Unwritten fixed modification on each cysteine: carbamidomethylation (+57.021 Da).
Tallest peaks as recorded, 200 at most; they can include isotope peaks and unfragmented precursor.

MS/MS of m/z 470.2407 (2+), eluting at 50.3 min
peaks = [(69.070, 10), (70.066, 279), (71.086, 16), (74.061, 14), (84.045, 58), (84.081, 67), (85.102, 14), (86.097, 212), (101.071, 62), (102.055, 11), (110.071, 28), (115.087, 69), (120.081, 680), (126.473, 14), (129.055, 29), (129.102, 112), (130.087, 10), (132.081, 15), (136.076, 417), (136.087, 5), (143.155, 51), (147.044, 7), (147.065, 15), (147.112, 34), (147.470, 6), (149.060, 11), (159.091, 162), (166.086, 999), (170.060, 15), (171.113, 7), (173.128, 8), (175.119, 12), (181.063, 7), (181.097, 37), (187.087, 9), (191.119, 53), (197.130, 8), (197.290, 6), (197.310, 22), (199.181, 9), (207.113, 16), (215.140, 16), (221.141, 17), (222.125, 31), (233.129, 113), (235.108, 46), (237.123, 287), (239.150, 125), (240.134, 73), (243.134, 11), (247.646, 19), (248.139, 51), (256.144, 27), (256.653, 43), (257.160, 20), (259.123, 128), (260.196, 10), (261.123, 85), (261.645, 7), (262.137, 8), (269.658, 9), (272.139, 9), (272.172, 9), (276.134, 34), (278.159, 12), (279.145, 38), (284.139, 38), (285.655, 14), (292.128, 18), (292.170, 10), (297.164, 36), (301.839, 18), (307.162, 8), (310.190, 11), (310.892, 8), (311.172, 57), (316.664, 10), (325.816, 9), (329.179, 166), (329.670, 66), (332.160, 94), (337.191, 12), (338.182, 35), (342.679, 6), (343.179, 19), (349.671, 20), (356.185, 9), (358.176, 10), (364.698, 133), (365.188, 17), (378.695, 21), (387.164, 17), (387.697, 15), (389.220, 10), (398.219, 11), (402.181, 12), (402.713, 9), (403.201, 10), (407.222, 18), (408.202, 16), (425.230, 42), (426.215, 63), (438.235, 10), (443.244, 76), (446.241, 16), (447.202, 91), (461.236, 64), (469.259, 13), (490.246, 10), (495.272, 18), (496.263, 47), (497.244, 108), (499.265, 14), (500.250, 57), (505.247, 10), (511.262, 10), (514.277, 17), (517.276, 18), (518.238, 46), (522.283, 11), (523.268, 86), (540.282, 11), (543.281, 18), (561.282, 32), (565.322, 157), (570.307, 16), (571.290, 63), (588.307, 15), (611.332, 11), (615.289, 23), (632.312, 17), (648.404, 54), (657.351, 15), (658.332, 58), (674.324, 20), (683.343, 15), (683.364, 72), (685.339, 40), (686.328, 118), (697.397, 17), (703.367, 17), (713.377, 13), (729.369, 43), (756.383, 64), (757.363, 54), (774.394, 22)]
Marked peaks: 166.086 y(1) | 237.123 y(2) | 497.244 y(4) | 257.160 b(2) | 443.244 b(3) | 540.282 b(4) | 703.367 b(5) | 774.394 b(6) | 387.697 b(6)²⁺ | 239.150 b(2)-H2O | 240.134 b(2)-NH3 | 425.230 b(3)-H2O | 426.215 b(3)-NH3 | 522.283 b(4)-H2O | 523.268 b(4)-NH3 | 261.645 b(4)-H2O²⁺ | 262.137 b(4)-NH3²⁺ | 685.339 b(5)-H2O | 686.328 b(5)-NH3 | 343.179 b(5)-H2O²⁺ | 756.383 b(6)-H2O | 757.363 b(6)-NH3 | 378.695 b(6)-H2O²⁺ | 101.071 a(1) | 461.236 prec-H2O²⁺ | 207.113 internal-YA-CO | 233.129 internal-PY-CO | 235.108 internal-YA | 256.144 internal-WP-CO | 261.123 internal-PY | 284.139 internal-WP | 332.160 internal-PYA | 447.202 internal-WPY | 518.238 internal-WPYA | 70.066 immonium P | 84.045 immonium Q-NH3 | 84.081 immonium K-NH3 | 120.081 immonium F | 136.076 immonium Y | 159.091 immonium W
Likeliest peptide: QKWPYAF 80%
Measured neutral mass: 938.467 Da

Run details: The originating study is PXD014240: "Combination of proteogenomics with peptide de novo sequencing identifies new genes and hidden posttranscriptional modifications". The material is from Sordaria macrospora. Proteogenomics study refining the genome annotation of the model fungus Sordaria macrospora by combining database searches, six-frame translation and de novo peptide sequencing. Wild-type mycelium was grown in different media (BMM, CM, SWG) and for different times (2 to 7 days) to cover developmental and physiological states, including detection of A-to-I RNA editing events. Experimental condition: strain: R19027 (wild type); genotype: wild type; genome: PRJNA391581; material: mycelium; time: 7 days; medium: BMM liquid medium; method: trypsin digestion, pH 8. Protein cleavage by trypsin.